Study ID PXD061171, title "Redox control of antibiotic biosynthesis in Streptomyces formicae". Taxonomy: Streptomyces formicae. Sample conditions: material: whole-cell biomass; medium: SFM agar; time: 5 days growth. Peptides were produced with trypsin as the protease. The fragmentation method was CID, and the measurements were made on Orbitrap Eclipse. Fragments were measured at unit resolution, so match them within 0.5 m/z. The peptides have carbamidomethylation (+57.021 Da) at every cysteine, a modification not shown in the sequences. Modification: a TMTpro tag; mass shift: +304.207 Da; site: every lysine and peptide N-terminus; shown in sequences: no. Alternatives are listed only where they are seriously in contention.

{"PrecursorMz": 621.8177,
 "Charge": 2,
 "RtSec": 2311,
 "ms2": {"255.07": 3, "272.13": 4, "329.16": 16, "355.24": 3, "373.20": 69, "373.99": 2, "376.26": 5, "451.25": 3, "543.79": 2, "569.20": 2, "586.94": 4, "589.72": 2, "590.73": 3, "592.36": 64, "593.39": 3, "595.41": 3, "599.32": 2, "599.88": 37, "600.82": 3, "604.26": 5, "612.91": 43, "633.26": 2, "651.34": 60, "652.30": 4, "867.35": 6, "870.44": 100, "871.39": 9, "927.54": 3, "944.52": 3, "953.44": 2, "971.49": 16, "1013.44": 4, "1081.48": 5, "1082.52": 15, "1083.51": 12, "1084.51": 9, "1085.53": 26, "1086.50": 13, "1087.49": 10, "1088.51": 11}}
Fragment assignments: 272.13: y2+; 373.20: y3+; 651.34: y5+; 867.35: y7+; 376.26: b1+; 592.36: b3+; 870.44: b5+; 971.49: b6+; 255.07: y2-NH3+; 355.24: y3-H2O+; 633.26: y5-H2O+; 953.44: b6-H2O+; 612.91: precursor-H2O++; 593.39: b3+ M+1; 652.30: y5+ M+1; 871.39: b5+ M+1
Peptide call: ATDYDTPR - 99%
Chemical formula: C47[13C]7H84N12[15N]2O19 | Calculated mass: 1241.6213 Da | Error: -0.3 ppm | Backbone bonds with an ion: 4 of 7 | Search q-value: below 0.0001 | Order not shown by the fragments: T2-D3, Y4-D5, P7-R8